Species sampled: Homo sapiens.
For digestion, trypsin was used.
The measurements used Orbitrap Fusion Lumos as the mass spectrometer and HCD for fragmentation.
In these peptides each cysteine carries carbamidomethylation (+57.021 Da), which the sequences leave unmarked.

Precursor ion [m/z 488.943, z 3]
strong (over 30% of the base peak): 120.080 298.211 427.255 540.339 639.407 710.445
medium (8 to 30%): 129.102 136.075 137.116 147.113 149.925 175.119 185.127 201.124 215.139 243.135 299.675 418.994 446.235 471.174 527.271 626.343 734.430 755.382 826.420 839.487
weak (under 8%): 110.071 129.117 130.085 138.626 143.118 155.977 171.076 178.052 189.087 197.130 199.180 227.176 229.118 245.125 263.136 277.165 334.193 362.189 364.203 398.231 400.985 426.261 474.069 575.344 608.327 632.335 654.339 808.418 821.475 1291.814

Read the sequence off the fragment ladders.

The neutral mass of the precursor (m/z 488.943, 3+) is 1463.807 Da.

Here is the y series, read from the C-terminus and starting from water plus a proton (19.018):
y1 185.127: +166.109 = R(+10.01)
y2 298.211: +113.084 = L/I
y3 427.255: +129.044 = E
y4 540.339: +113.084 = L/I
y5 639.407: +99.068 = V
y6 710.445: +71.038 = A
y7 839.487: +129.042 = E
From the last y ion up to MH+: 625.33 = a gap, not read here

b ladder from the N-terminus, baseline proton = 1.007:
b(n) 527.271: +526.264 = a gap, not read here
b(n) 626.343: +99.072 = V
b(n) 755.382: +129.039 = E
b(n) 826.420: +71.038 = A

These singly charged ions give only part of the sequence: [526.264]VEAVLELR[+10.0083]. Any L could be I.

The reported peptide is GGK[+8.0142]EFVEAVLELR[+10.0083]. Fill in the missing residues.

526.264: GGK[+8.0142]EF, 526.263 by calculation
Its calculated mass is 1463.810 Da, and the precursor gives 1463.807.

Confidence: firm, 99%
Assigned peaks: 120.080: Imm-F, 185.127: y1, 201.124: int VE-CO, 215.139: int LE-CO, 229.118: int VE, 243.135: int LE, 298.211: y2, 362.189: b4-H2O, 427.255: y3, 527.271: b5, 540.339: y4, 608.327: b6-H2O, 626.343: b6, 632.335: b12-NH3^2, 639.407: y5, 710.445: y6, 755.382: b7, 821.475: y7-H2O, 826.420: b8, 839.487: y7